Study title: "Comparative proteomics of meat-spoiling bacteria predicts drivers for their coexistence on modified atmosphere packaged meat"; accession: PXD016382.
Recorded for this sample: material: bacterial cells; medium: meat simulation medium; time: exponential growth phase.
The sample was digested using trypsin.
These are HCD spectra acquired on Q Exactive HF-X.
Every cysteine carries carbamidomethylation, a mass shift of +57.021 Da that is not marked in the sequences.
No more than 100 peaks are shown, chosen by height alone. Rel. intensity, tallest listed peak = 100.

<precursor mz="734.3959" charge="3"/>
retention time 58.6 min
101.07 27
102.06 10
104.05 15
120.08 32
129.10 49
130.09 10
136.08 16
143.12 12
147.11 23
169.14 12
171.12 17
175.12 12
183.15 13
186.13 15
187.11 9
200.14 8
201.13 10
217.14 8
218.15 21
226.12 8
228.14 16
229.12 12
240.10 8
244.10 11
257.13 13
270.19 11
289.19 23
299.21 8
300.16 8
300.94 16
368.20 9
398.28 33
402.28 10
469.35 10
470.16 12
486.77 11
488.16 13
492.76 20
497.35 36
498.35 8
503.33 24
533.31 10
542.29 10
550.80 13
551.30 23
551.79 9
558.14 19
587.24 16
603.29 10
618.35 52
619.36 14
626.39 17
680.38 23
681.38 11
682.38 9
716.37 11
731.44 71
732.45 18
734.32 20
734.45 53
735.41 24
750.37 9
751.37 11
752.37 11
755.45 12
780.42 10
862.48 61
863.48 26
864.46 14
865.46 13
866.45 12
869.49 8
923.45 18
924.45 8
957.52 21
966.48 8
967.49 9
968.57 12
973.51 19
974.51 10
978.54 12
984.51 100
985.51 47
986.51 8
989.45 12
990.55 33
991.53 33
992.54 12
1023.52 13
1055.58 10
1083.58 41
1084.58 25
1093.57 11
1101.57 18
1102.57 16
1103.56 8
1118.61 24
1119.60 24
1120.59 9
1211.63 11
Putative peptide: KVAVVEENDVQQMIDTLAAK (firm)
Mods: none
Chemical formula: C94H161N25O33S
Monoisotopic mass: 2200.1409 Da
Bond coverage: 17 of 19
Protein match: Aldehyde-alcohol dehydrogenase (adhE, A0AAW9JXB7)
Precursor neutral mass: 2200.166 Da
Order not shown by the fragments: K1-A3
Assignments: 147.11 y1, 218.15 y2, 289.19 y3, 402.28 y4, 503.33 y5, 618.35 y6, 731.44 y7, 862.48 y8, 990.55 y9, 1118.61 y10, 299.21 b3, 398.28 b4, 497.35 b5, 626.39 b6, 755.45 b7, 869.49 b8, 984.51 b9, 492.76 b9++, 1083.58 b10, 542.29 b10++, 129.10 y1-H2O, 130.09 y1-NH3, 200.14 y2-H2O, 201.13 y2-NH3, 973.51 y9-NH3, 486.77 y9-H2O++, 1101.57 y10-NH3, 550.80 y10-H2O++, 551.30 y10-NH3++, 967.49 b9-NH3, 469.35 a5, 143.12 int. VA-CO, 171.12 int. VA, 228.14 int. VQ, 229.12 int. VE, 244.10 int. EN, 257.13 int. QQ, 270.19 int. VAV, 101.07 Q immonium, 102.06 E immonium, 104.05 M immonium, 498.35 b5 M+1, 619.36 y6 M+1, 732.45 y7 M+1, 863.48 y8 M+1, 974.51 y9-NH3 M+1, 985.51 b9 M+1, 986.51 b9 M+2, 1084.58 b10 M+1, 1102.57 y10-NH3 M+1